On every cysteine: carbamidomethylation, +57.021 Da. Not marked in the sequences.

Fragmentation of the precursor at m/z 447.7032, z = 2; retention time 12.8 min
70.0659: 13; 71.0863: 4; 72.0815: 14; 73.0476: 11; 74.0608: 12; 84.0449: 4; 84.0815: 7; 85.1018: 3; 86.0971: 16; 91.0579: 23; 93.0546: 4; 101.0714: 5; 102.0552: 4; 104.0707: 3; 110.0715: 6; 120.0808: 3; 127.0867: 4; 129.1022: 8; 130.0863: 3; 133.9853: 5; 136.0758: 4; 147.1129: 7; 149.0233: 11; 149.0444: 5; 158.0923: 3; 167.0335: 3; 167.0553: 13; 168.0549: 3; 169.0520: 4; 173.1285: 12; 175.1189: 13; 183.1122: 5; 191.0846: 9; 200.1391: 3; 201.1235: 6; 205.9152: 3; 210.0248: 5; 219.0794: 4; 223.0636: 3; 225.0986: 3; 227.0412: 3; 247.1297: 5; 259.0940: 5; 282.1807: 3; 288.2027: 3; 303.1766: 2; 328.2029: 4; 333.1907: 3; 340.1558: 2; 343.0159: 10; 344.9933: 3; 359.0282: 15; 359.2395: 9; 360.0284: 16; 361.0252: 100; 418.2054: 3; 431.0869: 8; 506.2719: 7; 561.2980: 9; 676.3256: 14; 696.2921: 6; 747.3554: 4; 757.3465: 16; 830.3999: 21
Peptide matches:
#1 M(+15.99)ADSDALR | 0.99
Matched intensity: 15%; Residues the ladder does not order: S4-D5
Ions assigned:
70.0659: 13 (unknown); 71.0863: 4 (unknown); 72.0815: 14 (unknown); 73.0476: 11 (unknown); 74.0608: 12 (unknown); 84.0449: 4 (unknown); 84.0815: 7 (unknown); 85.1018: 3 (unknown); 86.0971: 16 (immonium L/I); 91.0579: 23 (unknown); 93.0546: 4 (unknown); 101.0714: 5 (unknown); 102.0552: 4 (unknown); 104.0707: 3 (unknown); 110.0715: 6 (unknown); 120.0808: 3 (unknown); 127.0867: 4 (unknown); 129.1022: 8 (unknown); 130.0863: 3 (unknown); 133.9853: 5 (unknown); 136.0758: 4 (unknown); 147.1129: 7 (unknown); 149.0233: 11 (unknown); 149.0444: 5 (unknown); 158.0923: 3 (y1-NH3+); 167.0335: 3 (unknown); 167.0553: 13 (unknown); 168.0549: 3 (unknown); 169.0520: 4 (unknown); 173.1285: 12 (unknown); 175.1189: 13 (y1+); 183.1122: 5 (unknown); 191.0846: 9 (a2+); 200.1391: 3 (unknown); 201.1235: 6 (unknown); 205.9152: 3 (unknown); 210.0248: 5 (unknown); 219.0794: 4 (b2+); 223.0636: 3 (unknown); 225.0986: 3 (unknown); 227.0412: 3 (unknown); 247.1297: 5 (unknown); 259.0940: 5 (unknown); 282.1807: 3 (unknown); 288.2027: 3 (y2+); 303.1766: 2 (unknown); 328.2029: 4 (unknown); 333.1907: 3 (unknown); 340.1558: 2 (unknown); 343.0159: 10 (unknown); 344.9933: 3 (unknown); 359.0282: 15 (unknown); 359.2395: 9 (y3+); 360.0284: 16 (unknown); 361.0252: 100 (unknown); 418.2054: 3 (unknown); 431.0869: 8 (unknown); 506.2719: 7 (unknown); 561.2980: 9 (y5+); 676.3256: 14 (y6+); 696.2921: 6 (unknown); 747.3554: 4 (y7+); 757.3465: 16 (unknown); 830.3999: 21 (unknown)

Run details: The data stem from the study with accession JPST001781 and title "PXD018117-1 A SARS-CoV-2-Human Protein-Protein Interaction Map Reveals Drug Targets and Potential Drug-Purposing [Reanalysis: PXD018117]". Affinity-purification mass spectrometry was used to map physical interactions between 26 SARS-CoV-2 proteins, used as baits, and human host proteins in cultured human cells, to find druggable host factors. Peptides were generated by digestion with trypsin. The instrument in this experiment was Q Exactive Plus.